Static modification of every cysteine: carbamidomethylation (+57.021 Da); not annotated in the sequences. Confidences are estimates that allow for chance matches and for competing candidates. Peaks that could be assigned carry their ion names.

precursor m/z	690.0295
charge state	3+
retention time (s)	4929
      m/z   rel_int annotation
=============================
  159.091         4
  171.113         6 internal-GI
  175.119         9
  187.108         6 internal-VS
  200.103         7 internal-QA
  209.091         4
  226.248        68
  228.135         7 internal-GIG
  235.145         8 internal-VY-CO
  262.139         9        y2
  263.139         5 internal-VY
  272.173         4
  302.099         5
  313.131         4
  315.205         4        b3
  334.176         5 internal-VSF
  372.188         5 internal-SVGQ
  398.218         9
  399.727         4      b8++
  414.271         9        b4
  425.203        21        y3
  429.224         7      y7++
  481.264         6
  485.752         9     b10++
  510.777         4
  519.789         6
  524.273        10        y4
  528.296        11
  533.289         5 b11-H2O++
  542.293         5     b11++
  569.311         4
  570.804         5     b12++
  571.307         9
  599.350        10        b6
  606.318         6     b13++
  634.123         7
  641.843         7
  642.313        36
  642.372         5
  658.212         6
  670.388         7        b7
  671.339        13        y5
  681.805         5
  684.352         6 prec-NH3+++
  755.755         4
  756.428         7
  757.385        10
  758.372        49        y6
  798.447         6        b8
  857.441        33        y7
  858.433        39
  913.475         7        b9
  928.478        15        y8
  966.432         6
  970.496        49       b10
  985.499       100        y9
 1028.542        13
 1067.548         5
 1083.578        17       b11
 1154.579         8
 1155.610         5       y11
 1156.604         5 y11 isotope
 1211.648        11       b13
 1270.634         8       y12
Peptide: KVSVGQAQDGIGAVSFVYDK (very high)
Formula: C92H146N24O30 | Theoretical neutral mass: 2067.0637 Da | Precursor mass error: +1.4 ppm | Explained intensity: 61% | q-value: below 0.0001 | Stretches of unproven order: K1-S3, G5-Q6, D19-K20

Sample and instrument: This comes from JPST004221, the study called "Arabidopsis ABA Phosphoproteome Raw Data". Sample species: Arabidopsis thaliana. Recorded for this sample: strain: Col-0; genotype: wild type; material: root; treatment: abscisic acid (ABA); dose: 50 µM; time: 0 min; extract: phosphopeptide enrichment (HAMMOC). The enzyme used for digestion was trypsin. Instrument: Q Exactive; fragmentation: HCD.